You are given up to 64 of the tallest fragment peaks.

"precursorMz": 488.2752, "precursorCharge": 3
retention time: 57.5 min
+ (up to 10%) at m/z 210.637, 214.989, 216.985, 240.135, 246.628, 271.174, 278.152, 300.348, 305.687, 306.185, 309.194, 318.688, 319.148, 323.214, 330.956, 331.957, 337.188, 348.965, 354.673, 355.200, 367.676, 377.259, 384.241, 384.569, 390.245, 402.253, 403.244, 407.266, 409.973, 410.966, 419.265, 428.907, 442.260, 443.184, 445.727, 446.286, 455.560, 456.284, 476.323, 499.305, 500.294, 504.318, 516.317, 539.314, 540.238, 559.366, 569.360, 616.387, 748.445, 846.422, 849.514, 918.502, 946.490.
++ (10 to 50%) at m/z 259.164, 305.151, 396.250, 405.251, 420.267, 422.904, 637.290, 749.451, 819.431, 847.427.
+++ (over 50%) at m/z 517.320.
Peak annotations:
mz,ion
210.637,y(4)++
240.135,int PAA
259.164,y(5)++
306.185,y(3)-NH3
318.688,b(6)-H3PO4++
319.148,b(5)++
323.214,y(3)
337.188,int PPAA
367.676,b(6)++
402.253,y(4)-H2O
403.244,y(4)-NH3
405.251,y(8)-NH3++
407.266,int PPLV
420.267,y(4)
442.260,b(4)-H3PO4
443.184,b(3)
500.294,y(5)-NH3
504.318,int PPPLV
517.320,y(5)
539.314,b(5)-H3PO4
540.238,b(4)
616.387,y(6)
637.290,b(5)
749.451,b(7)-H3PO4
819.431,a(7)
847.427,b(7)
918.502,a(8)
946.490,b(8)
Peptide candidates: {"K(+4.03)ET(+79.97)PPPLVPPAAR(+6.02)": "very high"}
Chemical formula: C57[13C]6H102[2H]4N17O20P
Monoisotopic mass: 1461.7990 Da
Precursor mass error: +3.3 ppm
Bond coverage: 8 of 12
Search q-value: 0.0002
Protein's organism: Homo sapiens

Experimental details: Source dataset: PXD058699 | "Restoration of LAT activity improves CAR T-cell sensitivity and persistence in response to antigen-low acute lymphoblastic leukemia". The analysed material came from Homo sapiens. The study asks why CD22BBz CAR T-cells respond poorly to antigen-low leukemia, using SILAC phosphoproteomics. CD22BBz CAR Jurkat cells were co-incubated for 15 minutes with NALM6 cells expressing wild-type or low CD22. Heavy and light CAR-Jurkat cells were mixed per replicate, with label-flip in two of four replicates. Conditions of this sample: strain: Jurkat (CD22BBz CAR clone) co-incubated with NALM6; material: cells; time: 15 min co-incubation; extract: phosphopeptides (TiO2 and Fe-NTA enrichment); fraction: high pH fraction 11. The peptides come from proteins digested with trypsin. Instrument: Q Exactive HF-X, HCD.